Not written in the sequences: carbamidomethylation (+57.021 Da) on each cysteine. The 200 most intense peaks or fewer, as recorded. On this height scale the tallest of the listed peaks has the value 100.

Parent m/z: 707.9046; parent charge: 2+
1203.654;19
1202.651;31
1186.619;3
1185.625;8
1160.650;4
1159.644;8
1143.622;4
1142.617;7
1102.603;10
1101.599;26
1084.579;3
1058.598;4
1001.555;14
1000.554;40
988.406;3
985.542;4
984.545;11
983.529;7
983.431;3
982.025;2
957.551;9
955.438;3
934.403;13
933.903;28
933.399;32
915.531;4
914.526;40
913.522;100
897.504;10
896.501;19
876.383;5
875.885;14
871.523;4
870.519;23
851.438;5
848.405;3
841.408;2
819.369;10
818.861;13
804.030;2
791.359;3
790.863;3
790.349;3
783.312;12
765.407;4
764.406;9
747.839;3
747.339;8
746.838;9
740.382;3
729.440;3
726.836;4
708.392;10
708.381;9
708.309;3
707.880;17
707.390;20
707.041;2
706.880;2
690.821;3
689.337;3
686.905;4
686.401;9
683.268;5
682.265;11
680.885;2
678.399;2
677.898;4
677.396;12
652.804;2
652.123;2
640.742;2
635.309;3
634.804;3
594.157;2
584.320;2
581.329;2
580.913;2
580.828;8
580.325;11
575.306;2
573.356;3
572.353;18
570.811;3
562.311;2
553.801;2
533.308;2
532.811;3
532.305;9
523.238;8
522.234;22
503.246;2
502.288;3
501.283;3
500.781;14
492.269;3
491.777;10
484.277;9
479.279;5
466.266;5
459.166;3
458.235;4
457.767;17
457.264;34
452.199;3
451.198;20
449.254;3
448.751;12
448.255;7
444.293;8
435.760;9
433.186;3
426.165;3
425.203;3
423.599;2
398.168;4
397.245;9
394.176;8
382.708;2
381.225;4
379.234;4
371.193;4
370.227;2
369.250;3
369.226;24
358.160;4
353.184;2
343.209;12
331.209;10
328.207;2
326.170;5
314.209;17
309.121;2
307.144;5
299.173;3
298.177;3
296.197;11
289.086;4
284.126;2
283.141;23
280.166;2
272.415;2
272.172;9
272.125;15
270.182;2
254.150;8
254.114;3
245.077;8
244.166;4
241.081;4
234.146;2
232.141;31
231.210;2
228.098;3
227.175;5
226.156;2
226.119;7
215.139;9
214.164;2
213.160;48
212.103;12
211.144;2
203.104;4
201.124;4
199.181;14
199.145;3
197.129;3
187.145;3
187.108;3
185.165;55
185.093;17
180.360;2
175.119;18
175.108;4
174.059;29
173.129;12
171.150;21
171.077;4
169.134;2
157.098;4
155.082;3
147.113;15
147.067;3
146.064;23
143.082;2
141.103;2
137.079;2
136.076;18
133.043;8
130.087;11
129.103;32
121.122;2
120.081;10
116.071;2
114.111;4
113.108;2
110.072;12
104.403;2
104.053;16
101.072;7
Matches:
#1 VLTTSPSR[Deamidated]QLVGR: more likely than not
#2 VLTTSPSRQ[Deamidated]LVGR: less likely
Too few site-determining ions to place the modification firmly.
From protein: Pleckstrin homology-like domain family B member 1 (PHLDB1, Q86UU1); Position in protein: 415-427; Measured neutral mass: 1413.795 Da
Fragment assignments (best match):
913.52  y8
185.17  a2
213.16  b2
1000.55  y9
914.53  y8 13C
457.26  y8++
129.10  internal VG-CO
1202.65  y11
232.14  y2
1101.60  y10
896.50  y8-NH3
1203.65  y11 13C
175.12  y1
572.35  y5
185.09  internal SP
314.21  b3
457.77  y8++ 13C
272.13  internal SPS
1001.56  y9 13C
500.78  y9++
448.75  y8-NH3++
296.20  b3-H2O
1102.60  y10 13C
331.21  y3
897.50  y8-NH3 13C
491.78  y9-H2O++
397.25  b4-H2O
484.28  b5-H2O
215.14  internal LT
444.29  y4
1185.63  y11-NH3
983.53  y9-NH3
101.07  Q immonium
448.26  y8-H2O++
175.11  internal TT-CO
203.10  internal TT
915.53  y8 13C2
157.10  internal VG
254.11  internal SPS-H2O
1186.62  y11-NH3 13C
187.15  internal LT-CO
573.36  y5 13C
492.27  y9-NH3++
501.28  y9++ 13C
729.44  y6
197.13  internal LT-H2O
1084.58  y10-NH3
449.25  y8-NH3++ 13C
270.18  internal LVG
214.16  b2 13C

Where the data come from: Sample organism: Homo sapiens. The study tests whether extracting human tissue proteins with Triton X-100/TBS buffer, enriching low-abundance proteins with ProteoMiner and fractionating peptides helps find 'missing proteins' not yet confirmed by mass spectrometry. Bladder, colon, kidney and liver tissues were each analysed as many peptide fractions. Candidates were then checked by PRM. Conditions of this sample: material: kidney tissue; method: LC-MS/MS, Q Exactive HF. The enzyme used for digestion was trypsin. The method of fragmentation was HCD.